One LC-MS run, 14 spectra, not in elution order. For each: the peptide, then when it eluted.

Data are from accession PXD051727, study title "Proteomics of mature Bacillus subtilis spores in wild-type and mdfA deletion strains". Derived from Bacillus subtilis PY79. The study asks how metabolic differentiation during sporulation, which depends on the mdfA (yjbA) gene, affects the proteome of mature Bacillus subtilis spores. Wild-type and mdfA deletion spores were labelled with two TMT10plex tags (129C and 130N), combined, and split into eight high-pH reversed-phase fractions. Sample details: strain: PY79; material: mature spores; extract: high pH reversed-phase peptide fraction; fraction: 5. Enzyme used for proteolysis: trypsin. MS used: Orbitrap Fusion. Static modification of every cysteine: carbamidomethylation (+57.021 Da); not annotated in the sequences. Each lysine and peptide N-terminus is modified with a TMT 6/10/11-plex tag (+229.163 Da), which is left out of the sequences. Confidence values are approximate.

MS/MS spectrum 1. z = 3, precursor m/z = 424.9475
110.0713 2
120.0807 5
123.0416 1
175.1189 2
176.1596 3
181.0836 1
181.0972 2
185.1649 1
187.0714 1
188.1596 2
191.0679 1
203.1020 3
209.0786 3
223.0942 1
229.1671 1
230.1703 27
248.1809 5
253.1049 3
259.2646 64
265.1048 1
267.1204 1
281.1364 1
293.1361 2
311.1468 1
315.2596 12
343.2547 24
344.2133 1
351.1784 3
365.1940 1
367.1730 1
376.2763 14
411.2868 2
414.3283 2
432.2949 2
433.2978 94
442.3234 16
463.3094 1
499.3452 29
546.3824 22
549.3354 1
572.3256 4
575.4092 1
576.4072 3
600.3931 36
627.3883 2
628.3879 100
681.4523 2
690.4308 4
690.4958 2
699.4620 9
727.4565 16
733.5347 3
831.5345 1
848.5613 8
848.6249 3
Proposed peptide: IVGEVIGK
Certainty: secure, 99%
Alternatives: none found
Fragment ions:
ion	m/z
b4	628.3879
y2	433.2978
a4	600.3931
b3	499.3452
whole tag	230.1703
b1	343.2547
y3	546.3824
b5	727.4565
b2	442.3234
y1	376.2763
a1	315.2596
a5	699.4620
a2	414.3283
GE internal	187.0714
RT: 60.4 min

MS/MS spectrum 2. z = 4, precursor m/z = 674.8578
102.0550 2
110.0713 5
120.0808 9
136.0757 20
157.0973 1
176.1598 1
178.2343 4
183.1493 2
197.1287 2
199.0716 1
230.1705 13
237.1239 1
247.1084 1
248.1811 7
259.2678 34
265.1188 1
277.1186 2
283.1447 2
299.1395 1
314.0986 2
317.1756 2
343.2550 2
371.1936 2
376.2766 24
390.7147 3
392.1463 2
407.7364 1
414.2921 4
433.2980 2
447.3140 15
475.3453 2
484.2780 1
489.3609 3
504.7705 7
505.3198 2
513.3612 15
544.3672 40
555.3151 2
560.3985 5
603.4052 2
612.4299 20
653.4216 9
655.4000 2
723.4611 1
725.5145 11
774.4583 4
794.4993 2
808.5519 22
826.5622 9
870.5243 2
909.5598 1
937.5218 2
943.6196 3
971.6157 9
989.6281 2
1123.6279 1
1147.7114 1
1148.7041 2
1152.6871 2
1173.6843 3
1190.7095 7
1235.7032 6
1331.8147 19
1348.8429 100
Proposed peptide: IAVVLTYYFEDSEYTEPAK
Certainty: secure, 99%
Alternatives: none found
Fragment ions:
ion	m/z
y3	544.3672
y1	376.2766
b6-18	808.5519
imm Y	136.0757
b4	612.4299
y2	447.3140
b3	513.3612
whole tag	230.1705
b5	725.5145
b6	826.5622
b7-18	971.6157
imm F	120.0808
b2	414.2921
y5	774.4583
y6	937.5218
imm E	102.0550
b1	343.2550
b8	1152.6871
b7	989.6281
FE internal	277.1186
FED internal	392.1463
y4-18	655.4000
TY-28 internal	237.1239
TY-18 internal	247.1084
TY internal	265.1188
RT: 111.5 min

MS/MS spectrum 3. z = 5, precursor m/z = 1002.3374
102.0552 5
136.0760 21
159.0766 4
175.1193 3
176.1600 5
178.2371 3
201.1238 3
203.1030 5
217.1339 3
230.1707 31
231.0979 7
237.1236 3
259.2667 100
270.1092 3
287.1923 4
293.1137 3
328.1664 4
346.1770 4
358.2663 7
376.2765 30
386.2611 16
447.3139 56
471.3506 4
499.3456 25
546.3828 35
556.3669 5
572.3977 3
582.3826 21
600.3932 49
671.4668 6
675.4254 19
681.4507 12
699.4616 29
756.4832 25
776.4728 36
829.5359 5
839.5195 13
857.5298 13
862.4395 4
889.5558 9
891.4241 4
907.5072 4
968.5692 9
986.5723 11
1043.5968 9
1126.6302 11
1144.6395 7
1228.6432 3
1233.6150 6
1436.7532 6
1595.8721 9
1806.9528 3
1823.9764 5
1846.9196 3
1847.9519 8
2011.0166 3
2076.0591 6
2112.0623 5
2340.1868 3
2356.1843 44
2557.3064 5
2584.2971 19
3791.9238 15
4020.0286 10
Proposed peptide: GVLTVGTEGTYEPFTYHDKDTDKLTGYDVEVITEVAK
Certainty: secure, 99%
Alternatives: none found
Fragment ions:
ion	m/z
y2	447.3139
b4	600.3932
y5	776.4728
y3	546.3828
whole tag	230.1707
y1	376.2765
b5	699.4616
b6	756.4832
b3	499.3456
b4-18	582.3826
imm Y	136.0760
y4	675.4254
b2	386.2611
b28	3791.9238
b7-18	839.5195
b7	857.5298
b5-18	681.4507
b10-18	1126.6302
b8	986.5723
b30	4020.0286
y6	889.5558
b9	1043.5968
b8-18	968.5692
TE internal	231.0979
a2	358.2663
b10	1144.6395
a5	671.4668
y30^2+	2076.0591
b12	1436.7532
a7	829.5359
imm E	102.0552
TE-28 internal	203.1030
a3	471.3506
GT internal	159.0766
b1	287.1923
PFT-18 internal	328.1664
PFT internal	346.1770
a4	572.3977
YE internal	293.1137
TV internal	201.1238
RT: 90.4 min

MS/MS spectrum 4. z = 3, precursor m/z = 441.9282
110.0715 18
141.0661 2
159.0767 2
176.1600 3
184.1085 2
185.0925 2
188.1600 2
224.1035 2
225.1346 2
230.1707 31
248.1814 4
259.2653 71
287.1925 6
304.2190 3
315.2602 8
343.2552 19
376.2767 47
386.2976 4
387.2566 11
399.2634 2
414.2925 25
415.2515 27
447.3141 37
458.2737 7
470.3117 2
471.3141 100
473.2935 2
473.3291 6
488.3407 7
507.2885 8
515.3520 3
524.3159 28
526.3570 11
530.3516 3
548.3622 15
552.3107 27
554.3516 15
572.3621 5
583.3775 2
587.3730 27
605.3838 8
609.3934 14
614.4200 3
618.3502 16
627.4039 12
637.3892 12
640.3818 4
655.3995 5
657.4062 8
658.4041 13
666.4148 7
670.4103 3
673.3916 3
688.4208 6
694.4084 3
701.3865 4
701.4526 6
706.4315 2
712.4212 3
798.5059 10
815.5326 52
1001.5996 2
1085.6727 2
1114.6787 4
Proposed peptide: LAGM(ox)TGTAK
Certainty: secure, 99%
Alternatives: none found
Fragment ions:
ion	m/z
b3	471.3141
y1	376.2767
y2	447.3141
whole tag	230.1707
y4-18	587.3730
b2	414.2925
b1	343.2552
b4	618.3502
b4-64	554.3516
y3	548.3622
a1	315.2602
y4	605.3838
y5-18	688.4208
b5-64	655.3995
a2	386.2976
b5-18	701.3865
y3-18	530.3516
b6-64	712.4212
y5	706.4315
TG internal	159.0767
TG-18 internal	141.0661
RT: 30.8 min

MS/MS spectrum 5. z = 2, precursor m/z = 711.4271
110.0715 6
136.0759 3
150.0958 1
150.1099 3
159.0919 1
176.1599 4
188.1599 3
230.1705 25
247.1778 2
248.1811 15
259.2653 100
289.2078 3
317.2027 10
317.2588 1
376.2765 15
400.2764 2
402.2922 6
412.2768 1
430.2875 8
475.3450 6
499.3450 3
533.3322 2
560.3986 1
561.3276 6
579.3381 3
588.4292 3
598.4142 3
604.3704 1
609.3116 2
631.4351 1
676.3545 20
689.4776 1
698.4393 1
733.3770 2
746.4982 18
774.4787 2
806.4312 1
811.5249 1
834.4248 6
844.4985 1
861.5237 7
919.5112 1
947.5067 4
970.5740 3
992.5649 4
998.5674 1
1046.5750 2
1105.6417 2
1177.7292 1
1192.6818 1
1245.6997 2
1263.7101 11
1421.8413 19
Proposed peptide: SIMDGTIVK
Certainty: secure, 99%
Alternatives: none found
Fragment ions:
ion	m/z
whole tag	230.1705
b4	676.3545
precursor	1421.8413
y5	746.4982
y1	376.2765
b1	317.2027
b2	430.2875
y6	861.5237
a2	402.2922
y2	475.3450
b3	561.3276
b6	834.4248
y7	992.5649
b7	947.5067
a1	289.2078
y3	588.4292
a3	533.3322
b8	1046.5750
b5	733.3770
y8	1105.6417
b2-18	412.2768
a6	806.4312
y4	689.4776
a7	919.5112
y6-17	844.4985
RT: 54.9 min

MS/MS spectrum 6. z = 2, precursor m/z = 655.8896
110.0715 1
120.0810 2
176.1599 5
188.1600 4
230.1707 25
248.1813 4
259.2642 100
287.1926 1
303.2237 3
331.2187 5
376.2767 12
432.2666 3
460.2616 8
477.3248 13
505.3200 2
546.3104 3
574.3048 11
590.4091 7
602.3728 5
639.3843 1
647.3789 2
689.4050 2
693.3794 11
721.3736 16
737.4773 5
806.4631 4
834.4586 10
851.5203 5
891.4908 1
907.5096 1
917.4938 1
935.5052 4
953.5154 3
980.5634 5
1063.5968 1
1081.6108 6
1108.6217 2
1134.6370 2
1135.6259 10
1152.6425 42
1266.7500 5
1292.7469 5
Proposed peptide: TENFITK
Certainty: secure, 99%
Alternatives: none found
Fragment ions:
ion	m/z
whole tag	230.1707
b4	721.3736
y2	477.3248
y1	376.2767
a4	693.3794
b3	574.3048
b5	834.4586
b2	460.2616
y3	590.4091
y5	851.5203
y4	737.4773
y6	980.5634
b1	331.2187
b6	935.5052
a5	806.4631
a1	303.2237
a3	546.3104
a2	432.2666
precursor-17^2+	647.3789
imm F	120.0810
b6-18	917.4938
a6	907.5096
RT: 46.6 min

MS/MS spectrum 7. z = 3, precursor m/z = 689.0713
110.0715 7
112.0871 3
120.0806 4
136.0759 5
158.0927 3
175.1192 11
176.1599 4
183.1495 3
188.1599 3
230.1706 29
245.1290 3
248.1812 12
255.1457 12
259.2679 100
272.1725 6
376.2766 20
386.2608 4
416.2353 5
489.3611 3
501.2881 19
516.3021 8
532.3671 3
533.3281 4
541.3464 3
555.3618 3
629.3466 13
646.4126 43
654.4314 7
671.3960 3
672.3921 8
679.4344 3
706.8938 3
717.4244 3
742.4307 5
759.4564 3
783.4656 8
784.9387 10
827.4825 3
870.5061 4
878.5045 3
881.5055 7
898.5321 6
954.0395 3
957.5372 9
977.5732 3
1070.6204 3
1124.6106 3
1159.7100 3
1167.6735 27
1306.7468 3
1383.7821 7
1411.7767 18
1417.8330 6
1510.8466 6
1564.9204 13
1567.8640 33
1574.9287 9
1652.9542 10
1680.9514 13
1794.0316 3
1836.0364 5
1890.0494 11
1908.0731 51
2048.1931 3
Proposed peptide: GVDQIRPLSSEVGLLPR
Certainty: secure, 99%
Alternatives: none found
Fragment ions:
ion	m/z
b13	1567.8640
whole tag	230.1706
y11	1167.6735
b3	501.2881
b11	1411.7767
y14	1564.9204
b14	1680.9514
b4	629.3466
y2-17	255.1457
y1	175.1192
a14	1652.9542
y9	957.5372
b6-17	881.5055
y6	654.4314
a11	1383.7821
y2	272.1725
b6	898.5321
b12	1510.8466
b5	742.4307
b2	386.2608
y8	870.5061
b15	1794.0316
y5	555.3618
y10	1070.6204
b7-18	977.5732
y12-17	1306.7468
imm R-17	112.0871
y1-17	158.0927
RT: 71.2 min

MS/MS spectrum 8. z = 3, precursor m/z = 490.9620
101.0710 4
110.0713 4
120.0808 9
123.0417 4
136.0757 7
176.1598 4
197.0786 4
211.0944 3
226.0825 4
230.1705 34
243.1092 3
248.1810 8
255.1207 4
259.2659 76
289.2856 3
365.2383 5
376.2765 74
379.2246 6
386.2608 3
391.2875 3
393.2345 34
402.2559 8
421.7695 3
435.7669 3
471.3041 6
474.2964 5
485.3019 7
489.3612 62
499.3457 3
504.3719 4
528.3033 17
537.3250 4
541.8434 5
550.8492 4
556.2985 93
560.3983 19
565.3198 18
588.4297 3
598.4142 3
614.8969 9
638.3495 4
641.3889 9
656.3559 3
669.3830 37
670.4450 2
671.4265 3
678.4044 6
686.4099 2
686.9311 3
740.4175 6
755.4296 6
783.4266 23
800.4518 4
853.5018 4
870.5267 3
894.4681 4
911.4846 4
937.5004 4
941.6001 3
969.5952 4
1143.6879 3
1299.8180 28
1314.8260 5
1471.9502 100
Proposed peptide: YYINQAIK
Certainty: secure, 99%
Alternatives: none found
Fragment ions:
ion	m/z
b2	556.2985
y1	376.2765
y2	489.3612
b3	669.3830
b1	393.2345
whole tag	230.1705
b4	783.4266
y3	560.3983
a2	528.3033
a3	641.3889
imm Y	136.0757
a4	755.4296
a1	365.2383
imm Q	101.0710
b5	911.4846
y4-17	671.4265
NQ internal	243.1092
y4-18	670.4450
RT: 53.8 min

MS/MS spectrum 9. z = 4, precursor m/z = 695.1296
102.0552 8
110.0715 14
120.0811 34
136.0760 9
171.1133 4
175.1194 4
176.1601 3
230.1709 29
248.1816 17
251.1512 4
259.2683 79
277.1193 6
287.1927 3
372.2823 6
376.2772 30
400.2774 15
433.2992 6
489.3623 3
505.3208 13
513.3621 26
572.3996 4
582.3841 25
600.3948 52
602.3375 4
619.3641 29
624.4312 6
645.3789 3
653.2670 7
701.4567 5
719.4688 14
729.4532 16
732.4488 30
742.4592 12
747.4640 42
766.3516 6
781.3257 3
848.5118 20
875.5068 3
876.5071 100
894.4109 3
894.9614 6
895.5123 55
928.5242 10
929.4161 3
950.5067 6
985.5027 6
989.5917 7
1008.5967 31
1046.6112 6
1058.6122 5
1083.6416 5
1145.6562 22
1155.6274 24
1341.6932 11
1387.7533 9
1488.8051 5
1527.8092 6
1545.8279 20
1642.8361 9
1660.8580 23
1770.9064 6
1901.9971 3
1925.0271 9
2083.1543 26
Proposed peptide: GILSFELGADGTGGQHLYLNEK
Certainty: secure, 99%
Alternatives: none found
Fragment ions:
ion	m/z
b6	876.5071
y5	895.5123
b4	600.3948
b5	747.4640
imm F	120.0811
y6	1008.5967
y1	376.2772
y4	732.4488
y3	619.3641
whole tag	230.1709
b3	513.3621
b4-18	582.3841
y13	1660.8580
y7	1145.6562
y12	1545.8279
a6	848.5118
b5-18	729.4532
b2	400.2774
imm H	110.0715
a5	719.4688
y2	505.3208
y13-18	1642.8361
y10	1387.7533
imm Y	136.0760
imm E	102.0552
b7	989.5917
b8	1046.6112
y12-18	1527.8092
a2	372.2823
y15-18	1770.9064
FE internal	277.1193
y15^2+	894.9614
y11	1488.8051
HL internal	251.1512
LG internal	171.1133
a4	572.3996
y3-17	602.3375
y16	1901.9971
b1	287.1927
RT: 85.0 min

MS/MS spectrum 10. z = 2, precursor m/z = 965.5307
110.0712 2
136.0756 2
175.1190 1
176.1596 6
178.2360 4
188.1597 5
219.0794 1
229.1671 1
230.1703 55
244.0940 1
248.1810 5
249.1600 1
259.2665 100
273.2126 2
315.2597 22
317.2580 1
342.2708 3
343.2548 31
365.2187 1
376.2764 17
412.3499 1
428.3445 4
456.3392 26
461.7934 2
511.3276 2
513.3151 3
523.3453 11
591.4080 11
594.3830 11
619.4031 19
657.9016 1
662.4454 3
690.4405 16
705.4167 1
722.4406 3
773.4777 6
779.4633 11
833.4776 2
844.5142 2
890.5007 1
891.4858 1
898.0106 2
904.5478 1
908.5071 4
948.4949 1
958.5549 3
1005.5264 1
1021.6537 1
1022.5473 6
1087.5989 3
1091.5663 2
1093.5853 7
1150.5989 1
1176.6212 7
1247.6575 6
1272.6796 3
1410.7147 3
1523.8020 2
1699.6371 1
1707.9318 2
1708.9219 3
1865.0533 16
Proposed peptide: ILYAM(ox)ANEGQAFK
Certainty: secure, 99%
Alternatives: none found
Fragment ions:
ion	m/z
whole tag	230.1703
b1	343.2548
b2	456.3392
a1	315.2597
b3	619.4031
y1	376.2764
b4	690.4405
a3	591.4080
y5	779.4633
y2	523.3453
y3	594.3830
y9-64	1176.6212
y8	1093.5853
b5-64	773.4777
b7	1022.5473
y10-64	1247.6575
b6	908.5071
a2	428.3445
y11-64	1410.7147
b7-64	958.5549
y4	722.4406
b8-64	1087.5989
b10-64	1272.6796
a4	662.4454
b6-64	844.5142
y12-64	1523.8020
imm Y	136.0756
b6-18	890.5007
y4-17	705.4167
NE internal	244.0940
AM(ox) internal	219.0794
b7-17	1005.5264
y6-17	891.4858
RT: 63.9 min

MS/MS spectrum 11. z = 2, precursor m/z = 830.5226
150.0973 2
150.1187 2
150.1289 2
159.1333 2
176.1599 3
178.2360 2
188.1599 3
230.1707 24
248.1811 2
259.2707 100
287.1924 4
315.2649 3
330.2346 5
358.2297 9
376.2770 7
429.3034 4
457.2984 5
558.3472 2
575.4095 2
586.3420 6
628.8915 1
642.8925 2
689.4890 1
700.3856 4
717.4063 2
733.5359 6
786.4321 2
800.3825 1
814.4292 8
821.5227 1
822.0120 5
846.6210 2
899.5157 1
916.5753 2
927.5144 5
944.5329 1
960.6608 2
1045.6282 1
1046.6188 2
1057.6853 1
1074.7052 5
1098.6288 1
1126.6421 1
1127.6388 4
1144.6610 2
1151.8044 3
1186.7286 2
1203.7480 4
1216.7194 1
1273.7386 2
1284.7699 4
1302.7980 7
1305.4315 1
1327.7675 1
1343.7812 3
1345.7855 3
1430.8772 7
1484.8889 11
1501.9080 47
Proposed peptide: GAVENNLKK
Certainty: secure, 99%
Alternatives: none found
Fragment ions:
ion	m/z
whole tag	230.1707
b2	358.2297
b6	814.4292
y1	376.2770
y2	733.5359
b4	586.3420
precursor-17^2+	822.0120
b3	457.2984
y5	1074.7052
b7	927.5144
a2	330.2346
b8	1284.7699
a3	429.3034
y6	1203.7480
b5	700.3856
b1	287.1924
y4	960.6608
a6	786.4321
y3	846.6210
b8^2+	642.8925
a4	558.3472
y6-17	1186.7286
precursor-18^2+	821.5227
a7	899.5157
y5-17	1057.6853
RT: 34.9 min

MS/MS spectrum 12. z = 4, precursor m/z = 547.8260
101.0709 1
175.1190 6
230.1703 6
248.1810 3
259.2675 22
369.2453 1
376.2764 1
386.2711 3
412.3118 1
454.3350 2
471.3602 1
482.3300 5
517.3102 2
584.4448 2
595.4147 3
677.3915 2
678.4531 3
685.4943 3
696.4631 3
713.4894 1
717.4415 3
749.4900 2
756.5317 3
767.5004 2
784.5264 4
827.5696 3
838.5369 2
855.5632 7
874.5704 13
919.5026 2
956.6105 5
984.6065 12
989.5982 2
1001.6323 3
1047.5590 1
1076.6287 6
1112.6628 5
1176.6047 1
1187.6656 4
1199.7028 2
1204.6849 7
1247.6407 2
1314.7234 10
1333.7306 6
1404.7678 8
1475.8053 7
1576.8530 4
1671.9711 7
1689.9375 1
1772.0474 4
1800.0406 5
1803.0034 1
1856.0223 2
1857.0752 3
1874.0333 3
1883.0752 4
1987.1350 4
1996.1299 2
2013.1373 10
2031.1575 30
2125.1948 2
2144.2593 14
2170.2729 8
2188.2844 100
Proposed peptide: RILTAAEQSDKQTIR
Certainty: secure, 99%
Alternatives: none found
Fragment ions:
ion	m/z
precursor	2188.2844
y5	874.5704
b7	984.6065
b10	1314.7234
y10	1404.7678
y8	1204.6849
b11	1671.9711
b6	855.5632
y11	1475.8053
y9	1333.7306
y7	1076.6287
y1	175.1190
whole tag	230.1703
b8	1112.6628
a7	956.6105
b12	1800.0406
b2-17	482.3300
y12	1576.8530
b5	784.5264
b13-18	1883.0752
a12	1772.0474
y8-17	1187.6656
a5	756.5317
a6	827.5696
b1	386.2711
b3-17	595.4147
a4	685.4943
b4-17	696.4631
b5-17	767.5004
b9	1199.7028
a3	584.4448
y6	989.5982
b6-17	838.5369
y4	517.3102
b4	713.4894
y13	1689.9375
a2	471.3602
imm Q	101.0709
RT: 39.7 min

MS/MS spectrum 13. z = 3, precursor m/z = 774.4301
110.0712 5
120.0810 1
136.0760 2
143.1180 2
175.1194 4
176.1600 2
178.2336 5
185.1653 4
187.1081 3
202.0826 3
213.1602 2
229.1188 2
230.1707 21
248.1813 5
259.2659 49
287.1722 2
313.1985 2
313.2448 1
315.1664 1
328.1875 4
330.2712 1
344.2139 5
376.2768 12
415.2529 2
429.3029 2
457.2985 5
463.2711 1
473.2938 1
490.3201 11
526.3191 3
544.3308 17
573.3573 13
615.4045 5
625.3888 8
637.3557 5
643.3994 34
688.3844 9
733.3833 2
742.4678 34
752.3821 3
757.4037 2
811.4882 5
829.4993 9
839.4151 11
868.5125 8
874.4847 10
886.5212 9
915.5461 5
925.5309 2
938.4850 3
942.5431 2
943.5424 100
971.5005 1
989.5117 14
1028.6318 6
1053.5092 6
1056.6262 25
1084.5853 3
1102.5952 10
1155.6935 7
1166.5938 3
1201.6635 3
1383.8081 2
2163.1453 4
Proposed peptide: NLSVVSGGIVIDVSDM(ox)NK
Certainty: secure, 99%
Alternatives: none found
Fragment ions:
ion	m/z
b8	943.5424
b4	643.3994
b5	742.4678
b9	1056.6262
whole tag	230.1707
b3	544.3308
y7-64	989.5117
y3-64	573.3573
y1	376.2768
y5	839.4151
y2	490.3201
y8-64	1102.5952
y6-64	874.4847
b6	829.4993
b7	886.5212
y4-64	688.3844
b7-18	868.5125
b4-18	625.3888
b10	1155.6935
a9	1028.6318
y7	1053.5092
a8	915.5461
b6-18	811.4882
y3	637.3557
b2	457.2985
a4	615.4045
b1	344.2139
IV-28 internal	185.1653
VID internal	328.1875
SV internal	187.1081
y8	1166.5938
y4	752.3821
b3-18	526.3191
SGG internal	202.0826
y9-64	1201.6635
y6	938.4850
IV internal	213.1602
b12	1383.8081
ID internal	229.1188
a2	429.3029
b8-18	925.5309
y2-17	473.2938
SGGI internal	315.1664
RT: 78.9 min

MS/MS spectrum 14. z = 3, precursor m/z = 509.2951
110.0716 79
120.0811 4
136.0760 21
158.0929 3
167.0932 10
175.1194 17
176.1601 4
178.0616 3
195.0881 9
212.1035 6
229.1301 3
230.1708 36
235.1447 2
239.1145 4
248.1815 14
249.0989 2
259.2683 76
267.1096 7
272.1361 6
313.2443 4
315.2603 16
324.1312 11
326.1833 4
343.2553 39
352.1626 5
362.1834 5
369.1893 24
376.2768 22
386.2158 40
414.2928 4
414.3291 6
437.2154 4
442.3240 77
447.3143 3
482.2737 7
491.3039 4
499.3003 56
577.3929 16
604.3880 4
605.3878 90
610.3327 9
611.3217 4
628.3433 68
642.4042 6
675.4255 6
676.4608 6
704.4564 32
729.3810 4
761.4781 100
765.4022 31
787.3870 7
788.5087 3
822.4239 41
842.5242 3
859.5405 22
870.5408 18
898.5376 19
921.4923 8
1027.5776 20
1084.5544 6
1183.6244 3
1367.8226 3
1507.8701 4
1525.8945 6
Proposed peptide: IVYVGHELPNR
Certainty: secure, 99%
Alternatives: none found
Fragment ions:
ion	m/z
b5	761.4781
b3	605.3878
imm H	110.0716
b2	442.3240
y5	628.3433
y4	499.3003
y7	822.4239
y3	386.2158
b1	343.2553
whole tag	230.1708
b4	704.4564
y6	765.4022
y3-17	369.1893
imm Y	136.0760
b7	1027.5776
b6	898.5376
a6	870.5408
y1	175.1194
a1	315.2603
a3	577.3929
GHE internal	324.1312
GH-28 internal	167.0932
GH internal	195.0881
y5-18	610.3327
y8	921.4923
y4-17	482.2737
HE internal	267.1096
a4	676.4608
a2	414.3291
y2-17	272.1361
PN internal	212.1035
y9	1084.5544
GHEL internal	437.2154
HE-28 internal	239.1145
y5-17	611.3217
y1-17	158.0929
y10	1183.6244
HE-18 internal	249.0989
RT: 45.8 min